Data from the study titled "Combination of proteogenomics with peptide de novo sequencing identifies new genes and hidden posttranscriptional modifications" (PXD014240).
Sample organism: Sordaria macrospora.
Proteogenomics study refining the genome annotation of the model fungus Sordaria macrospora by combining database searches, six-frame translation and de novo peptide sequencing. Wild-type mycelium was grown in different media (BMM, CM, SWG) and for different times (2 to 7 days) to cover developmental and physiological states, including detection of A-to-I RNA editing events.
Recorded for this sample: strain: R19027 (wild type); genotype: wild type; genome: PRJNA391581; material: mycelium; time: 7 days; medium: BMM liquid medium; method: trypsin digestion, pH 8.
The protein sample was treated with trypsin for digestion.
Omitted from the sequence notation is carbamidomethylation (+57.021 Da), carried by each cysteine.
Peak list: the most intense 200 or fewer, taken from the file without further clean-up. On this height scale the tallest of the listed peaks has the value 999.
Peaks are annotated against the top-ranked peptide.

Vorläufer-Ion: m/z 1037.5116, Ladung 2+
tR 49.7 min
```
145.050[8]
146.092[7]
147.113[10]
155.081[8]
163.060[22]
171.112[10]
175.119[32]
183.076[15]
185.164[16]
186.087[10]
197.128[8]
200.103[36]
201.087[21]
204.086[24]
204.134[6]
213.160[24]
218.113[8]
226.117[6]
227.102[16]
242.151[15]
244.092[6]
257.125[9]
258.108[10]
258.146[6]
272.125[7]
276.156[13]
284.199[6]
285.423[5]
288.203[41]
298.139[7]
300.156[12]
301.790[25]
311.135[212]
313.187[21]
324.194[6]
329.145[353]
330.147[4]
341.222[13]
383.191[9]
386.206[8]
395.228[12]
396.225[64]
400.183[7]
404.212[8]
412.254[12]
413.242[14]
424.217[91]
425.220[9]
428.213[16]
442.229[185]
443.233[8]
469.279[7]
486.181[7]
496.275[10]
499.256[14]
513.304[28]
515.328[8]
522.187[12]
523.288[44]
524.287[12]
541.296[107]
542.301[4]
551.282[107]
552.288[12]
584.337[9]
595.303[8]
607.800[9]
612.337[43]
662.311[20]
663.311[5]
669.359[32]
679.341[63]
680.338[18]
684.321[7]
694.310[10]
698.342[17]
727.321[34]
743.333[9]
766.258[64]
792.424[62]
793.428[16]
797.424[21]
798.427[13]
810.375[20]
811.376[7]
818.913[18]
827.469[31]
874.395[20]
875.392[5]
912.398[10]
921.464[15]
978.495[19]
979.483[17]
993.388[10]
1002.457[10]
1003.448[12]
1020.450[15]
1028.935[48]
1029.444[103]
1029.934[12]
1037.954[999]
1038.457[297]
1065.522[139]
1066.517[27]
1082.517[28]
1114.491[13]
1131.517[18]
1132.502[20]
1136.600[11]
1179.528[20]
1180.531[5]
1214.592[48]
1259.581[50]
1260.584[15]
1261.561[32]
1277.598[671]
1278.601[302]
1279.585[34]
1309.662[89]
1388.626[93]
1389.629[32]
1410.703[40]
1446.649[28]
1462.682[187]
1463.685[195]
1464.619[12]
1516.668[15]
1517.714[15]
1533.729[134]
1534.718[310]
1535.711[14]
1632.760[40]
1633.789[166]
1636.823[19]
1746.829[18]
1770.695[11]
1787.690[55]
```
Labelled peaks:
147.113  y1
171.112  VA internal
183.076  b2-H2O
185.164  IV-CO internal
186.087  GQ internal
200.103  AQ internal
201.087  b2
213.160  IV internal
226.117  QP internal
242.151  QI internal
257.125  AGQ internal
258.108  QE internal
258.146  y2-H2O
276.156  y2
284.199  IVA internal
300.156  GEL internal
311.135  b3-H2O
313.187  AQI internal
329.145  b3
330.147  b3 isotope
386.206  y3-H2O
404.212  y3
412.254  AQIV internal
424.217  b4-H2O
425.220  b4-H2O isotope
428.213  GELQ internal
442.229  b4
443.233  b4 isotope
486.181  PDSGE internal
513.304  a5
523.288  b5-H2O
524.287  b5-H2O isotope
541.296  b5
542.301  b5 isotope
551.282  y4
552.288  y4 isotope
584.337  a6
595.303  b6-NH3
612.337  b6
662.311  y5-NH3
663.311  y5-NH3 isotope
669.359  b7
679.341  y5
680.338  y5 isotope
792.424  y6
793.428  y6 isotope
797.424  b8
798.427  b8 isotope
921.464  y7
978.495  y8
1065.522  y9
1066.517  y9 isotope
1259.581  y11-H2O
1260.584  y11-H2O isotope
1277.598  y11
1278.601  y11 isotope
1388.626  y12-NH3
1389.629  y12-NH3 isotope
1462.682  y13
1463.685  y13 isotope
1516.668  y14-NH3
1533.729  y14
1632.760  y15
Proposed peptides:
  EAQIVAGQPDSGELQFQEK (prob. 99%)
Mods: none | Formula: C89H140N24O33 | Monoisotopic mass: 2073.0015 Da | Precursor error: +3.5 ppm | Share of listed intensity explained: 54% | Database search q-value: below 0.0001 | Source protein: Ribosome assembly protein 1 (SMACR_00094, A0A8S8ZSA5) | Position in protein: 217-235 | Taxon: Sordaria macrospora | Neutral mass: 2073.009 Da